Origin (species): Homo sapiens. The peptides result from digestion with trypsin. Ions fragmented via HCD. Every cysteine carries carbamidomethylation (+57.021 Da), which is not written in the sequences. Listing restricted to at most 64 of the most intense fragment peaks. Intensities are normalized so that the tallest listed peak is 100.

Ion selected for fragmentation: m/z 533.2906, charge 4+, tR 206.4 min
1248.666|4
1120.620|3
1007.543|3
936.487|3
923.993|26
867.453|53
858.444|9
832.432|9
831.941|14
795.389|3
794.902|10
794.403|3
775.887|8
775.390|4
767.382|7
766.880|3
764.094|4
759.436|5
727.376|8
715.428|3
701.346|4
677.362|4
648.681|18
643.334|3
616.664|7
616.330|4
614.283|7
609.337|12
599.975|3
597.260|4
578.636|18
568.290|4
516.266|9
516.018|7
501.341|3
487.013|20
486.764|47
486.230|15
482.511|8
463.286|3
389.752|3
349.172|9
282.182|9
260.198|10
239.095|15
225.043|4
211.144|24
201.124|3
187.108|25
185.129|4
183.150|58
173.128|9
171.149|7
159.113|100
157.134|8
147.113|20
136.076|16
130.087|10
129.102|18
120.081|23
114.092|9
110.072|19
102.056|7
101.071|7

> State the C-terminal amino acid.
That is lysine (K).

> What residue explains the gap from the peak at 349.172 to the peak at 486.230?
Observed 137.058, residue mass 137.059, matched to histidine (H).

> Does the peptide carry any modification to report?
No modifications to list.

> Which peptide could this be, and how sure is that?
SVPLALQRVFYELQHSDK (0.99)

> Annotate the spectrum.
101.071 -> Q immonium, 102.056 -> E immonium, 110.072 -> H immonium, 120.081 -> F immonium, 129.102 -> y1-18, 130.087 -> y1-17, 136.076 -> Y immonium, 147.113 -> y1, 157.134 -> internal-LA-28, 159.113 -> a2, 183.150 -> internal-PL-28, 185.129 -> internal-LA, 187.108 -> b2, 211.144 -> internal-PL, 282.182 -> internal-PLA, 349.172 -> y3, 486.230 -> y4, 486.764 -> y16^4, 487.013 -> y16^4 iso1, 578.636 -> y14^3, 597.260 -> y5-17, 614.283 -> y5, 616.330 -> y15^3, 616.664 -> y15^3 iso1, 648.681 -> y16^3, 727.376 -> y6, 766.880 -> y12-17^2, 775.390 -> y12^2, 775.887 -> y12^2 iso1, 831.941 -> y13^2, 858.444 -> y14-18^2, 867.453 -> y14^2, 923.993 -> y15^2